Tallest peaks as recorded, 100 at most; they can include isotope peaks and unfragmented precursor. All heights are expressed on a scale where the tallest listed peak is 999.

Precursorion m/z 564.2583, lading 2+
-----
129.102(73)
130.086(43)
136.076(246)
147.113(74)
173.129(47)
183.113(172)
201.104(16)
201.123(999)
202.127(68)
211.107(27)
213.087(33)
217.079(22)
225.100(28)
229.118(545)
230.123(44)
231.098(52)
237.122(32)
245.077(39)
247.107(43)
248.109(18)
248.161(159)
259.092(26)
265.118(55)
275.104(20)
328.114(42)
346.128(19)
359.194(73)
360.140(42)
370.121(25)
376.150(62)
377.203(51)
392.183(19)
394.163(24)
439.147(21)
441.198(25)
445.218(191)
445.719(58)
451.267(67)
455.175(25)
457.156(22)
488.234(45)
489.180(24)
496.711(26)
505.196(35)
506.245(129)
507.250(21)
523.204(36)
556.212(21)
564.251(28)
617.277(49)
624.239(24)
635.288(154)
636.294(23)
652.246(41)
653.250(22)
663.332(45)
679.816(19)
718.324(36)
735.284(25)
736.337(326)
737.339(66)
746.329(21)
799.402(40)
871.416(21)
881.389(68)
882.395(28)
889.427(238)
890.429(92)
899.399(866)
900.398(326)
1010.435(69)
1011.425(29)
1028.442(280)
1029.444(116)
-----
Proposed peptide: VEYTEEETK, probability 99%
PTMs: none
Theoretical neutral mass: 1126.5030 Da
Bond coverage: 8 of 8
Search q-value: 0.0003
Protein match: phenylalanine 4-monooxygenase (RvY_00754-1, A0A1D1UL27)
Protein positions: 92-100
Neutral mass: 1126.502 Da
Stretches of unproven order: none
Peak assignments:
129.102,y1-H2O
130.086,y1-NH3
136.076,imm(Y)
147.113,y1
201.123,a2
202.127,a2 isotope
211.107,b2-H2O
213.087,int. TE-H2O
229.118,b2
230.123,b2 isotope
231.098,int. TE
237.122,int. YT-CO
247.107,int. YT-H2O
248.109,int. YT-H2O isotope
248.161,y2
259.092,int. EE
265.118,int. YT
359.194,y3-H2O
360.140,int. TEE
376.150,int. EYT-H2O
377.203,y3
392.183,b3
394.163,int. EYT
441.198,y7-H2O(2+)
488.234,y4-H2O
489.180,int. TEEE
506.245,y4
507.250,y4 isotope
523.204,int. EYTE
617.277,y5-H2O
635.288,y5
636.294,y5 isotope
718.324,y6-H2O
736.337,y6
737.339,y6 isotope
881.389,y7-H2O
882.395,y7-H2O isotope
899.399,y7
900.398,y7 isotope
1010.435,y8-H2O
1011.425,y8-NH3
1028.442,y8
1029.444,y8 isotope

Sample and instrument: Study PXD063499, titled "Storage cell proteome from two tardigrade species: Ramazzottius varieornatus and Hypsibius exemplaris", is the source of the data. The study covers Ramazzottius varieornatus and Hypsibius exemplaris. Experimental condition: material: storage cells; treatment: starved 48 h. Protease for the digest: trypsin. Fragmentation: HCD; instrument: Orbitrap Exploris 480.